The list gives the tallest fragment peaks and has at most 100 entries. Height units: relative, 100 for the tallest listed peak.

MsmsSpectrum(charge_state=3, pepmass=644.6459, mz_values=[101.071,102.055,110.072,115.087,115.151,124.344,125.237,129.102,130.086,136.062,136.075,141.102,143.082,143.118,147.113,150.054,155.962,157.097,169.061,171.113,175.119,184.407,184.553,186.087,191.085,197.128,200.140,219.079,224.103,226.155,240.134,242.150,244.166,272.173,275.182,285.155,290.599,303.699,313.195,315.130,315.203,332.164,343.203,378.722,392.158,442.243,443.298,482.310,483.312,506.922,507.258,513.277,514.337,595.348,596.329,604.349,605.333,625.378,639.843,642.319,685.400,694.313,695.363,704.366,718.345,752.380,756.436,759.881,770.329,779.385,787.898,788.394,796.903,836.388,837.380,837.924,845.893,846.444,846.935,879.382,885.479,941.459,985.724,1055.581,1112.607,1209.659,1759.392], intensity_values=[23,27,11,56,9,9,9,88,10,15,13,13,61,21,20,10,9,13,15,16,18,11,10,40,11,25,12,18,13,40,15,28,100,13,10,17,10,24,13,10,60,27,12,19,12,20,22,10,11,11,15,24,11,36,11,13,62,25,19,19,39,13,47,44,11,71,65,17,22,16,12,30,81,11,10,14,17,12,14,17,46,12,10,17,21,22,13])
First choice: AAVGQES(+79.97)PGGLEAGNAKAPK (0.99)
Mods: phosphorylation on S7
Molecular formula: C78H131N24O31P
Measured neutral mass: 1930.916 Da
Fragment assignments: 101.071 imm(Q) | 102.055 imm(E) | 115.087 a2 | 129.102 y1-H2O | 130.086 y1-NH3 | 143.082 b2 | 143.118 int. AV-CO | 147.113 y1 | 157.097 int. VG | 171.113 int. AV | 186.087 int. GQ | 200.140 int. AK | 226.155 y2-H2O | 242.150 b3 | 244.166 y2 | 285.155 int. VGQ | 315.130 int. GQE | 315.203 y3 | 343.203 y7++ | 378.722 y8++ | 443.298 y4 | 514.337 y5 | 596.329 y13-H2O++ | 605.333 y13++ | 639.843 y14-H3PO4++ | 685.400 y7 | 704.366 y15-H3PO4++ | 756.436 y8 | 796.903 y17-H3PO4++ | 836.388 b10-H3PO4 | 837.380 y17-NH3++ | 845.893 y17++ | 846.444 y18-H3PO4++ | 846.935 y18-H3PO4++ M+1 | 885.479 y9 | 1055.581 y11 | 1112.607 y12 | 1209.659 y13

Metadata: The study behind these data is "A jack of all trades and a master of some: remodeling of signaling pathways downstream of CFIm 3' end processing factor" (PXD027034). The origin of the sample is Homo sapiens. Recorded for this sample: material: cultured cells (cell line). The mass spectrometer was Q Exactive HF.